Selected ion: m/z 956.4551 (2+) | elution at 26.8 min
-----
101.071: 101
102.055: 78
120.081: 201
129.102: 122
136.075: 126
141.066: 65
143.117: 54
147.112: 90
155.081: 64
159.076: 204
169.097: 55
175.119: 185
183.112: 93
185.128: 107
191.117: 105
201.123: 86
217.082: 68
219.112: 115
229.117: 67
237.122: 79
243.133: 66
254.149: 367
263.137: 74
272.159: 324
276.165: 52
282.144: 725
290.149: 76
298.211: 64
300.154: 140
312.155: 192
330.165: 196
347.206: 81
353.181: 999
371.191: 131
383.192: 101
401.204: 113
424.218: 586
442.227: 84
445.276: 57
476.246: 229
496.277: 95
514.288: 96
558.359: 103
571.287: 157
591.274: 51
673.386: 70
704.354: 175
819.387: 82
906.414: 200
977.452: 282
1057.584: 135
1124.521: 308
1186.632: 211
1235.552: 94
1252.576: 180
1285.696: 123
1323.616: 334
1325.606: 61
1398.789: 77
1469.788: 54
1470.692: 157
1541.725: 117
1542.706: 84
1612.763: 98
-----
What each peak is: b3-H2O at 353.181, b2-H2O at 282.144, b4-H2O at 424.218, y12 at 1323.616, a2 at 272.159, y10 at 1124.521, y9 at 977.452, y4 at 476.246, a1 at 159.076, immonium F at 120.081, y8 at 906.414, y1 at 175.119, y11 at 1252.576, y6 at 704.354, y13 at 1470.692, b5-H2O at 571.287, b2 at 300.154, b3 at 371.191, y14 at 1541.725, int AF at 219.112, int LA at 185.128, int AF-CO at 191.117, immonium Q at 101.071, y15 at 1612.763, y11-NH3 at 1235.552, int DL-CO at 201.123, b4 at 442.227, y7 at 819.387, y3 at 347.206, immonium E at 102.055, int AAF at 290.149, int DL at 229.117, y2 at 276.165, y5 at 591.274
Best candidate: E[Carbamidomethyl]LAAFAQFASDLDEATR
Assignment confidence: toss-up, 45%
Other possibilities: [Carbamidomethyl]-ELAAFAQFASDLDEATR [long shot, 10%]; none of these [toss-up, 45%]
Localization is not certain.
Measured neutral mass: 1910.896 Da

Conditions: Proteins were cut into peptides with trypsin. Which instrument and fragmentation? Q Exactive HF and HCD.